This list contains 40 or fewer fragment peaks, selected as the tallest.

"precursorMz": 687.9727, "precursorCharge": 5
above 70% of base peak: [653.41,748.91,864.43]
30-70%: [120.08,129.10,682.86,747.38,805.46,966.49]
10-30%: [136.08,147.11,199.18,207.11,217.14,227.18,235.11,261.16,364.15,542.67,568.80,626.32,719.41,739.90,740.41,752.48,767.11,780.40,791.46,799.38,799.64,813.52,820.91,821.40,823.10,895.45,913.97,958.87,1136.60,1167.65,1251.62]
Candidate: VRLLGNVSNVDKSNIVSFELDGISVKDFENK, probability 99%
Molecular formula: C151H247N41O50
Mass error: +6.6 ppm
Bonds covered: 15 of 30
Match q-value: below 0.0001
Protein match: Conserved hypothetical archaeal protein (MMP1070, Q6LYC1)
Protein positions: 38-68
Precursor neutral mass: 3434.827 Da
Order not shown by the fragments: V1-N6, S8-D11, K12-N14, G22-I23, S24-V25, K26-E29
Interpreted peaks:
m/z 864.43: y15++
m/z 748.91: b14++
m/z 653.41: b6
m/z 805.46: b15++
m/z 129.10: y1-H2O
m/z 747.38: y13++
m/z 682.86: y12++
m/z 120.08: b2-NH3++
m/z 966.49: y8
m/z 752.48: b7
m/z 626.32: y11++
m/z 820.91: y14++
m/z 207.11: internal-SF-CO
m/z 199.18: internal-LL-CO
m/z 1136.60: y10
m/z 780.40: y6
m/z 1251.62: y11
m/z 364.15: internal-SFE
m/z 568.80: y10++
m/z 235.11: internal-SF
m/z 227.18: internal-LL
m/z 147.11: y1
m/z 261.16: y2
m/z 913.97: y16++
m/z 895.45: y24+++
m/z 1167.65: b11

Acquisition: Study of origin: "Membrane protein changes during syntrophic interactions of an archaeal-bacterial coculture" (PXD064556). Species in the dataset: Nitratidesulfovibrio vulgaris str. Hildenborough and Methanococcus maripaludis S2. Recorded for this sample: treatment: monoculture; material: whole cells; medium: CCMA medium, anaerobic, 37 °C; time: stationary phase. Digest: trypsin. Note that the data were acquired on Orbitrap Exploris 480 with HCD fragmentation.